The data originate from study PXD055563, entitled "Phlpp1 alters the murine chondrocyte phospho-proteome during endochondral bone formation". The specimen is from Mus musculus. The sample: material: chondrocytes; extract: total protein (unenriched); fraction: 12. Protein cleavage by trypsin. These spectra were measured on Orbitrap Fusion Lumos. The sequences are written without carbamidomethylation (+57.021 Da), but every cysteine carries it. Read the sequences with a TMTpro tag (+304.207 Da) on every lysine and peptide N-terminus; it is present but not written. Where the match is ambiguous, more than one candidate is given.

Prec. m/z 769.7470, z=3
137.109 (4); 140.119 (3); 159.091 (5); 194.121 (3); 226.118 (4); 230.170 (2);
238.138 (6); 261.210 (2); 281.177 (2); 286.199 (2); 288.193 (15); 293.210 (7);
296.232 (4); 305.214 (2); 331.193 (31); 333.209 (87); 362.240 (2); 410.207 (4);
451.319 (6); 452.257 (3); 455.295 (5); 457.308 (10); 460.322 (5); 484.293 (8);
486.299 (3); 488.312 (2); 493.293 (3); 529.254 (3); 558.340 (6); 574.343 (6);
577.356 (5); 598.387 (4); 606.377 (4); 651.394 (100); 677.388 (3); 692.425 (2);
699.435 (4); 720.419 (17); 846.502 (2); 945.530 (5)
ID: STLNPQWNESFTFK - strong
Modified residues: only the fixed ones; Elemental formula: C94[13C]14H161N21[15N]4O30; Calculated monoisotopic mass: 2306.2192 Da; Explained intensity: 14%; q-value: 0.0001; Protein match: Protein kinase C (Prkca, Q4VA93); Taxon: Mus musculus
Fragment assignments:
159.091 → imm(W)
305.214 → intact tag
451.319 → y1
493.293 → b2
598.387 → y2
606.377 → b3
692.425 → a4
699.435 → y3
720.419 → b4
846.502 → y4
945.530 → b6